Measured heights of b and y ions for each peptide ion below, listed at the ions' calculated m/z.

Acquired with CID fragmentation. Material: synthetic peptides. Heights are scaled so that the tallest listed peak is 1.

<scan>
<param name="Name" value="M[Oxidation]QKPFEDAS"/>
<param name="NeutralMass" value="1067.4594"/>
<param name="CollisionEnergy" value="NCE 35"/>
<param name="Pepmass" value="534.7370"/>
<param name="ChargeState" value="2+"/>
<msms>
<p mass_to_charge="482.216" y="1.00" assignment="b8++"/>
<p mass_to_charge="446.697" y="0.17" assignment="b7++"/>
<p mass_to_charge="461.219" y="0.15" assignment="y8++"/>
<p mass_to_charge="777.360" y="0.08" assignment="b6"/>
<p mass_to_charge="276.101" y="0.06" assignment="b2"/>
<p mass_to_charge="665.278" y="0.06" assignment="y6"/>
<p mass_to_charge="793.373" y="0.05" assignment="y7"/>
<p mass_to_charge="892.387" y="0.05" assignment="b7"/>
<p mass_to_charge="404.196" y="0.04" assignment="b3"/>
<p mass_to_charge="421.157" y="0.03" assignment="y4"/>
<p mass_to_charge="648.317" y="0.03" assignment="b5"/>
<p mass_to_charge="292.114" y="0.02" assignment="y3"/>
<p mass_to_charge="389.184" y="0.02" assignment="b6++"/>
<p mass_to_charge="963.424" y="0.02" assignment="b8"/>
<p mass_to_charge="501.249" y="0.01" assignment="b4"/>
</msms>
</scan>

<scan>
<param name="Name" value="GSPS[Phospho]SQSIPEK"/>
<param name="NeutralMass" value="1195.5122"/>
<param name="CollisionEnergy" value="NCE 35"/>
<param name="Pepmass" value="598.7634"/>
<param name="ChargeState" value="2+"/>
<msms>
<p mass_to_charge="526.737" y="1.00" assignment="y9++"/>
<p mass_to_charge="373.208" y="0.89" assignment="y3"/>
<p mass_to_charge="824.319" y="0.25" assignment="b8"/>
<p mass_to_charge="478.210" y="0.12" assignment="y8++"/>
<p mass_to_charge="573.324" y="0.08" assignment="y5"/>
<p mass_to_charge="570.253" y="0.07" assignment="y10++"/>
<p mass_to_charge="788.415" y="0.06" assignment="y7"/>
<p mass_to_charge="486.292" y="0.05" assignment="y4"/>
<p mass_to_charge="701.383" y="0.03" assignment="y6"/>
<p mass_to_charge="711.234" y="0.03" assignment="b7"/>
<p mass_to_charge="276.155" y="0.02" assignment="y2"/>
<p mass_to_charge="496.144" y="0.02" assignment="b5"/>
<p mass_to_charge="624.203" y="0.02" assignment="b6"/>
<p mass_to_charge="1050.414" y="0.02" assignment="b10"/>
<p mass_to_charge="1052.466" y="0.02" assignment="y9"/>
<p mass_to_charge="394.711" y="0.01" assignment="y7++"/>
<p mass_to_charge="921.371" y="0.01" assignment="b9"/>
<p mass_to_charge="955.413" y="0.01" assignment="y8"/>
</msms>
</scan>

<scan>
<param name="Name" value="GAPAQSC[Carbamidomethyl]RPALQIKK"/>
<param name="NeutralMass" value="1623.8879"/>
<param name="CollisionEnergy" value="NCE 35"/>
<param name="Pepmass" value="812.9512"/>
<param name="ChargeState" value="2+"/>
<msms>
<p mass_to_charge="748.922" y="1.00" assignment="y13++"/>
<p mass_to_charge="675.851" y="0.45" assignment="b13++"/>
<p mass_to_charge="1350.695" y="0.44" assignment="b13"/>
<p mass_to_charge="1109.552" y="0.39" assignment="b11"/>
<p mass_to_charge="555.280" y="0.36" assignment="b11++"/>
<p mass_to_charge="1237.611" y="0.26" assignment="b12"/>
<p mass_to_charge="739.898" y="0.22" assignment="b14++"/>
<p mass_to_charge="797.524" y="0.20" assignment="y7"/>
<p mass_to_charge="828.378" y="0.20" assignment="b8"/>
<p mass_to_charge="784.440" y="0.16" assignment="y14++"/>
<p mass_to_charge="619.309" y="0.15" assignment="b12++"/>
<p mass_to_charge="388.292" y="0.11" assignment="y3"/>
<p mass_to_charge="297.156" y="0.10" assignment="b4"/>
<p mass_to_charge="700.472" y="0.10" assignment="y6"/>
<p mass_to_charge="275.208" y="0.09" assignment="y2"/>
<p mass_to_charge="1200.688" y="0.09" assignment="y10"/>
<p mass_to_charge="629.434" y="0.06" assignment="y5"/>
<p mass_to_charge="953.625" y="0.06" assignment="y8"/>
<p mass_to_charge="1113.656" y="0.06" assignment="y9"/>
<p mass_to_charge="1478.790" y="0.06" assignment="b14"/>
<p mass_to_charge="425.214" y="0.05" assignment="b5"/>
<p mass_to_charge="498.738" y="0.05" assignment="b10++"/>
<p mass_to_charge="600.848" y="0.05" assignment="y10++"/>
<p mass_to_charge="996.468" y="0.05" assignment="b10"/>
<p mass_to_charge="516.350" y="0.04" assignment="y4"/>
<p mass_to_charge="1328.747" y="0.04" assignment="y11"/>
<p mass_to_charge="1399.784" y="0.04" assignment="y12"/>
<p mass_to_charge="477.316" y="0.02" assignment="y8++"/>
<p mass_to_charge="512.246" y="0.02" assignment="b6"/>
<p mass_to_charge="557.332" y="0.02" assignment="y9++"/>
<p mass_to_charge="672.277" y="0.02" assignment="b7"/>
</msms>
</scan>

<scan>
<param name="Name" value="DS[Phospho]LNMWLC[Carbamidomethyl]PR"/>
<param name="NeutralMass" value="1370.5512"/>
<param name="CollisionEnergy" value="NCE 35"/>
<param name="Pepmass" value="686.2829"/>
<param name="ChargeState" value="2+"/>
<msms>
<p mass_to_charge="432.202" y="1.00" assignment="y3"/>
<p mass_to_charge="628.769" y="0.86" assignment="y9++"/>
<p mass_to_charge="545.286" y="0.57" assignment="y4"/>
<p mass_to_charge="731.366" y="0.57" assignment="y5"/>
<p mass_to_charge="272.172" y="0.43" assignment="y2"/>
<p mass_to_charge="641.200" y="0.34" assignment="b5"/>
<p mass_to_charge="862.406" y="0.25" assignment="y6"/>
<p mass_to_charge="510.160" y="0.14" assignment="b4"/>
<p mass_to_charge="940.363" y="0.11" assignment="b7"/>
<p mass_to_charge="976.449" y="0.11" assignment="y7"/>
<p mass_to_charge="283.033" y="0.09" assignment="b2"/>
<p mass_to_charge="1197.447" y="0.07" assignment="b9"/>
<p mass_to_charge="827.279" y="0.05" assignment="b6"/>
<p mass_to_charge="1100.394" y="0.05" assignment="b8"/>
</msms>
</scan>

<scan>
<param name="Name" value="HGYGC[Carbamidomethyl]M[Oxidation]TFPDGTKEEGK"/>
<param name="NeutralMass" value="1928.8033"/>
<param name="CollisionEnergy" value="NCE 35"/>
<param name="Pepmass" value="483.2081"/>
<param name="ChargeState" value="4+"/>
<msms>
<p mass_to_charge="604.793" y="1.00" assignment="y11++"/>
<p mass_to_charge="374.695" y="0.93" assignment="y7++"/>
<p mass_to_charge="575.203" y="0.63" assignment="b5"/>
<p mass_to_charge="432.209" y="0.44" assignment="y8++"/>
<p mass_to_charge="452.543" y="0.44" assignment="y12+++"/>
<p mass_to_charge="554.269" y="0.41" assignment="y10++"/>
<p mass_to_charge="678.311" y="0.33" assignment="y12++"/>
<p mass_to_charge="412.147" y="0.26" assignment="b7++"/>
<p mass_to_charge="204.134" y="0.22" assignment="y2"/>
<p mass_to_charge="576.233" y="0.22" assignment="b15+++"/>
<p mass_to_charge="670.755" y="0.19" assignment="b12++"/>
<p mass_to_charge="288.105" y="0.15" assignment="b5++"/>
<p mass_to_charge="403.531" y="0.15" assignment="y11+++"/>
<p mass_to_charge="415.172" y="0.15" assignment="b4"/>
<p mass_to_charge="361.623" y="0.11" assignment="b6++"/>
<p mass_to_charge="595.240" y="0.11" assignment="b16+++"/>
<p mass_to_charge="748.384" y="0.11" assignment="y7"/>
<p mass_to_charge="358.151" y="0.07" assignment="b3"/>
<p mass_to_charge="369.849" y="0.07" assignment="y10+++"/>
<p mass_to_charge="722.238" y="0.07" assignment="b6"/>
<p mass_to_charge="195.088" y="0.04" assignment="b2"/>
<p mass_to_charge="333.177" y="0.04" assignment="y3"/>
<p mass_to_charge="590.314" y="0.04" assignment="y5"/>
</msms>
</scan>

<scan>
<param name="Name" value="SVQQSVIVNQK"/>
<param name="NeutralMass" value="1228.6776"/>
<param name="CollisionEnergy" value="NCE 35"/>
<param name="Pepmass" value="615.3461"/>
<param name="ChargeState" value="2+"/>
<msms>
<p mass_to_charge="389.214" y="1.00" assignment="y3"/>
<p mass_to_charge="522.296" y="0.88" assignment="y9++"/>
<p mass_to_charge="601.367" y="0.59" assignment="y5"/>
<p mass_to_charge="488.283" y="0.55" assignment="y4"/>
<p mass_to_charge="841.478" y="0.54" assignment="b8"/>
<p mass_to_charge="787.467" y="0.30" assignment="y7"/>
<p mass_to_charge="915.526" y="0.27" assignment="y8"/>
<p mass_to_charge="742.409" y="0.26" assignment="b7"/>
<p mass_to_charge="700.435" y="0.25" assignment="y6"/>
<p mass_to_charge="629.325" y="0.14" assignment="b6"/>
<p mass_to_charge="530.257" y="0.13" assignment="b5"/>
<p mass_to_charge="315.166" y="0.11" assignment="b3"/>
<p mass_to_charge="443.225" y="0.10" assignment="b4"/>
<p mass_to_charge="1043.584" y="0.09" assignment="y9"/>
<p mass_to_charge="955.521" y="0.07" assignment="b9"/>
<p mass_to_charge="275.171" y="0.06" assignment="y2"/>
<p mass_to_charge="1083.579" y="0.06" assignment="b10"/>
<p mass_to_charge="187.108" y="0.03" assignment="b2"/>
<p mass_to_charge="458.267" y="0.01" assignment="y8++"/>
<p mass_to_charge="571.830" y="0.01" assignment="y10++"/>
</msms>
</scan>